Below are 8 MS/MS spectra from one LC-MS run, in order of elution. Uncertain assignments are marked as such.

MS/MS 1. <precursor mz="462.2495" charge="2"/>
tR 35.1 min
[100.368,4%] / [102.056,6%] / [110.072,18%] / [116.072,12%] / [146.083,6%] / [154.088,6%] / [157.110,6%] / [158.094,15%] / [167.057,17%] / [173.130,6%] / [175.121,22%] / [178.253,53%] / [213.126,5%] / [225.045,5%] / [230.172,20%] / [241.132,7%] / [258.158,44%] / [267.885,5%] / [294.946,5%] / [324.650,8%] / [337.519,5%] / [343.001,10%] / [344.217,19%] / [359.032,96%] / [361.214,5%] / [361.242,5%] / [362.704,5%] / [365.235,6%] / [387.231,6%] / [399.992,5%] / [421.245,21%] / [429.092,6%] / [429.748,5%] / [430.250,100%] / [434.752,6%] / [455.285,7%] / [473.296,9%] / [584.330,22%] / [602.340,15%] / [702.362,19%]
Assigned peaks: -
Sequence: no confident match

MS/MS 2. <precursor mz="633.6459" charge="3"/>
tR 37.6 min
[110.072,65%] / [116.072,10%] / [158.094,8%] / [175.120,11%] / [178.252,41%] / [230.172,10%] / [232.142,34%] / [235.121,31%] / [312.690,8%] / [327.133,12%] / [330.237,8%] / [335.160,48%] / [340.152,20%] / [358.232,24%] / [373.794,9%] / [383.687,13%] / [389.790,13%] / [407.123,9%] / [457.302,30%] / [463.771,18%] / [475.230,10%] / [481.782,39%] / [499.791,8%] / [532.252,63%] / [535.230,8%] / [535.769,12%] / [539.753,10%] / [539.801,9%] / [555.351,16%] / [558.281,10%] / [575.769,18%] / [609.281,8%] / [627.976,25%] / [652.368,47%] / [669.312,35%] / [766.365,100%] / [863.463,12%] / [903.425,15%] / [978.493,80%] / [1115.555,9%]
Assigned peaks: -
Sequence: unidentified

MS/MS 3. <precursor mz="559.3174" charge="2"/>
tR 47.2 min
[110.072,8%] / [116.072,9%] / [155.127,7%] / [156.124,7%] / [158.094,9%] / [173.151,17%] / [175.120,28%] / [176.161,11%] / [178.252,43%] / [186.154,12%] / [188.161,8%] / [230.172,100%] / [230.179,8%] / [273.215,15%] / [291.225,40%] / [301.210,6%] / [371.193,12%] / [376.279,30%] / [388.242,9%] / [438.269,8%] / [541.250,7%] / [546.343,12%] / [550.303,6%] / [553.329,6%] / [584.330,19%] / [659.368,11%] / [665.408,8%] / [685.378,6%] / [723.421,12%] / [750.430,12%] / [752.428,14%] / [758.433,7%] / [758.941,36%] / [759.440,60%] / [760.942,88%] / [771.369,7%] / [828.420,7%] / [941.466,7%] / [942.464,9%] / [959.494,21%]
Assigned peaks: -
Sequence: no reliable match

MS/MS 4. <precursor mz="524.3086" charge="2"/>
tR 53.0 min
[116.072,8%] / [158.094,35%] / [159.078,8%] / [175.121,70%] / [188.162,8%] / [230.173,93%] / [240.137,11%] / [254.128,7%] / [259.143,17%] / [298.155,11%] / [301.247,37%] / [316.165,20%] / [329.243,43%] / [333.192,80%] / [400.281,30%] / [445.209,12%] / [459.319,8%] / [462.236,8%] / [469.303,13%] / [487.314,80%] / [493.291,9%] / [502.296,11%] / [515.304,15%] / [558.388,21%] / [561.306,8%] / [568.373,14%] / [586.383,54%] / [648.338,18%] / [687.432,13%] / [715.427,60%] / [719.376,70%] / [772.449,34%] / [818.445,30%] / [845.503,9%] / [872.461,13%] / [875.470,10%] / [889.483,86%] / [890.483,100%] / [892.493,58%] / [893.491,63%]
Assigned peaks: -
Sequence: unassigned

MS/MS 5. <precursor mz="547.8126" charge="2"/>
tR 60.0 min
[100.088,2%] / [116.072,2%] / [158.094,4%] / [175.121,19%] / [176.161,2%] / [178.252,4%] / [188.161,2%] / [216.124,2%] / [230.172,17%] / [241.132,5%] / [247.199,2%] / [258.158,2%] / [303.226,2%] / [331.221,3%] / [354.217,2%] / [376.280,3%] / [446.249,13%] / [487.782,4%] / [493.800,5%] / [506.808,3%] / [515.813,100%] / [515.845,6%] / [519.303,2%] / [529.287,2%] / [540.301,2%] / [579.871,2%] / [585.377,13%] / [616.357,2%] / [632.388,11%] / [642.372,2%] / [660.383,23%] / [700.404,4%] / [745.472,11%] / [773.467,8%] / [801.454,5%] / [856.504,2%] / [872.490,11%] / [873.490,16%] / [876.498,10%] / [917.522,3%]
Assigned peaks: 175.12 = y1 +R | 331.22 = b1 +(+229.16)-T | 446.25 = b2 +D | 660.38 = b4 +TI | 773.47 = b5 +I | 158.09 = y1-NH3 | 258.16 = y2-CH4SO | 585.38 = y5-CH4SO | 700.40 = y6-CH4SO | 529.29 = b3-H2O | 642.37 = b4-H2O | 856.50 = b6-CH4SO | 303.23 = a1 | 519.30 = a3 | 632.39 = a4 | 745.47 = a5 | 515.81 = parent-CH4SO²⁺ | 230.17 = tag ion
Sequence: (+229.16)-TDTIIM(+15.99)R
Match confidence: more likely than not
Other possibilities: none in contention

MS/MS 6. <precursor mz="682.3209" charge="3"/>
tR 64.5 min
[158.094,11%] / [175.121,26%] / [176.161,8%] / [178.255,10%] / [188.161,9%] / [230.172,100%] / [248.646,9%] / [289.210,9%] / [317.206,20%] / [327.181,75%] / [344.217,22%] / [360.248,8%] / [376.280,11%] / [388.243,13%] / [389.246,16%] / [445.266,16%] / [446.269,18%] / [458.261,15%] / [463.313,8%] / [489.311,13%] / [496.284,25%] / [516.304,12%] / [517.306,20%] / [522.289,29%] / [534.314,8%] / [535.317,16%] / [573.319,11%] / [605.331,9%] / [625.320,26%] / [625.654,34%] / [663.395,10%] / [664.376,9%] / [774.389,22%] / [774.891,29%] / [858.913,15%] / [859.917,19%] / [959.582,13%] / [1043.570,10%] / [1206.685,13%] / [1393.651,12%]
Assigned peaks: -
Sequence: none found

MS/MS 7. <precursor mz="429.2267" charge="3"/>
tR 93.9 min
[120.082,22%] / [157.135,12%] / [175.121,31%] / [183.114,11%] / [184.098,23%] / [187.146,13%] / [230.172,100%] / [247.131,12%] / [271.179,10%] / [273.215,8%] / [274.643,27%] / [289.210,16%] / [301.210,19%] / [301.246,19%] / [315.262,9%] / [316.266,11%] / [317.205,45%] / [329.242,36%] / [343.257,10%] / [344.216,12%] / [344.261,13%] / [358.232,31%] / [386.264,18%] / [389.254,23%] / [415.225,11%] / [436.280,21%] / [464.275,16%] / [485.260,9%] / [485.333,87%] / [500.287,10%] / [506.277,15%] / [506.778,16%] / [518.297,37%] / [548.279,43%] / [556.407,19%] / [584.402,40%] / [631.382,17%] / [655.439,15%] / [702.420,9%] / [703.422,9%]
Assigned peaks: -
Sequence: no reliable match

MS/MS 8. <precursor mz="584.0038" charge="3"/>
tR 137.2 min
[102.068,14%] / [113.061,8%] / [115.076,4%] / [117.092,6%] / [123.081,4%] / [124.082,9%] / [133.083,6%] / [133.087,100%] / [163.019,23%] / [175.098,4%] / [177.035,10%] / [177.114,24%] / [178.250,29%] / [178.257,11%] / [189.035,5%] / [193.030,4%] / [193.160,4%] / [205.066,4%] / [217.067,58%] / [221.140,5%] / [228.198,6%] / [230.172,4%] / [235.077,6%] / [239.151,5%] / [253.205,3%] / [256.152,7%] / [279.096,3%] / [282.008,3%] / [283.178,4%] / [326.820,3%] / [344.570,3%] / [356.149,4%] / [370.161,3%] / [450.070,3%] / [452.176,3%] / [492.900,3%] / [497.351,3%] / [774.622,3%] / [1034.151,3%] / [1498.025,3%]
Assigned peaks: -
Sequence: no peptide assigned

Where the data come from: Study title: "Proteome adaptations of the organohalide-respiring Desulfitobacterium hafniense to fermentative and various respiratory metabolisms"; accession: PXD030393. Source species: Desulfitobacterium hafniense DCB-2. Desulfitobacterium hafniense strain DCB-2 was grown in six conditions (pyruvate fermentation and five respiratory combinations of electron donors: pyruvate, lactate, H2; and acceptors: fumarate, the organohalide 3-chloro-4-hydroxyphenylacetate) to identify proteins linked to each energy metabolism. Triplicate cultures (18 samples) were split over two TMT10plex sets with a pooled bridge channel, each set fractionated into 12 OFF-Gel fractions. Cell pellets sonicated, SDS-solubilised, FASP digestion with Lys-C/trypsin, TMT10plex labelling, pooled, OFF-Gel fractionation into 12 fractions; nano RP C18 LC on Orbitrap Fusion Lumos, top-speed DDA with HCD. Digestion: trypsin. These are HCD spectra acquired on Orbitrap Fusion Lumos.